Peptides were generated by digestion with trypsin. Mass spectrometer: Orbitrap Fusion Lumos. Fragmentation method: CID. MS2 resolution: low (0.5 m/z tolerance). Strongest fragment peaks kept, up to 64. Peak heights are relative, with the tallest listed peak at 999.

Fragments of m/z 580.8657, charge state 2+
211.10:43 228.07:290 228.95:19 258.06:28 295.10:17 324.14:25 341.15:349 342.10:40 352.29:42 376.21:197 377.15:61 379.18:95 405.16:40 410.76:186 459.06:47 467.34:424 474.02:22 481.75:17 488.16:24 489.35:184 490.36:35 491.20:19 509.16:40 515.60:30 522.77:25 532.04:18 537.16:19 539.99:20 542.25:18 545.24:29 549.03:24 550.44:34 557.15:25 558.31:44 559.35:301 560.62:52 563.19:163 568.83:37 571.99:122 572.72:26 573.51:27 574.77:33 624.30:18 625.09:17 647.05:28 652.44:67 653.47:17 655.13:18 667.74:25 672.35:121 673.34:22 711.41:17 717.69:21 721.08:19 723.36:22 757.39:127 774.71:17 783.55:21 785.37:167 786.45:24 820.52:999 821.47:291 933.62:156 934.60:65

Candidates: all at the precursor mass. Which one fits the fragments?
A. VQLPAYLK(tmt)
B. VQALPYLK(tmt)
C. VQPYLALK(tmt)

The answer is A. The number of matched b and y ions is 13 for A, 9 for B and 10 for C.

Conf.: 99%
Annotation: 211.10 is b2-NH3 | 228.07 is b2 | 324.14 is b3-NH3 | 341.15 is b3 | 376.21 is y1 | 377.15 is y1 13C | 410.76 is y5++ | 467.34 is y6++ | 489.35 is y2 | 490.36 is y2 13C | 509.16 is b5 | 571.99 is precursor-H2O++ | 652.44 is y3 | 653.47 is y3 13C | 672.35 is b6 | 673.34 is b6 13C | 723.36 is y4 | 757.39 is a7 | 785.37 is b7 | 786.45 is b7 13C | 820.52 is y5 | 821.47 is y5 13C | 933.62 is y6 | 934.60 is y6 13C